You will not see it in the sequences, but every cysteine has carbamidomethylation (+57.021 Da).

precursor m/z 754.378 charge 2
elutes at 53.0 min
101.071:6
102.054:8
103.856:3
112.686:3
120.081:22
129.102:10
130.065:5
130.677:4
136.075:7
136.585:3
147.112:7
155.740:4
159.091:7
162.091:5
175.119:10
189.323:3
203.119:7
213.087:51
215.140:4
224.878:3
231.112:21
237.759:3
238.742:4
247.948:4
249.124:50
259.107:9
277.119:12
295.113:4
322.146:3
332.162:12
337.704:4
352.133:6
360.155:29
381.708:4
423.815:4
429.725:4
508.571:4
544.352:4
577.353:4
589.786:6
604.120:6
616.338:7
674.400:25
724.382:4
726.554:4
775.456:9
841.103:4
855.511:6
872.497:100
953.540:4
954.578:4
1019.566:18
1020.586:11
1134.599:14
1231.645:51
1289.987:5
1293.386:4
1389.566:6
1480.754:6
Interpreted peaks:
m/z 175.119: y1
m/z 577.353: y5
m/z 674.400: y6
m/z 337.704: y6^2+
m/z 775.456: y7
m/z 872.497: y8
m/z 1019.566: y9
m/z 1134.599: y10
m/z 1231.645: y11
m/z 616.338: y11^2+
m/z 277.119: b2
m/z 259.107: b2-18
m/z 102.054: a1
m/z 249.124: a2
m/z 213.087: int PD
m/z 360.155: int FPD
m/z 120.081: imm(F)
Possible sequences:
1. (ac)-SFPDFPTPGVVFR (99%)
Molecular formula: C73H102N16O19
Calculated mass: 1506.7507 Da
Backbone bonds with an ion: 8 of 12
Protein match: Adenine phosphoribosyltransferase (APRT, P07741)
Species: Homo sapiens
Order not fixed by the main ion series: S1-F2, G9-F12

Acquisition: Biological source: Homo sapiens. The proteins had been digested by trypsin. Fragmented by HCD.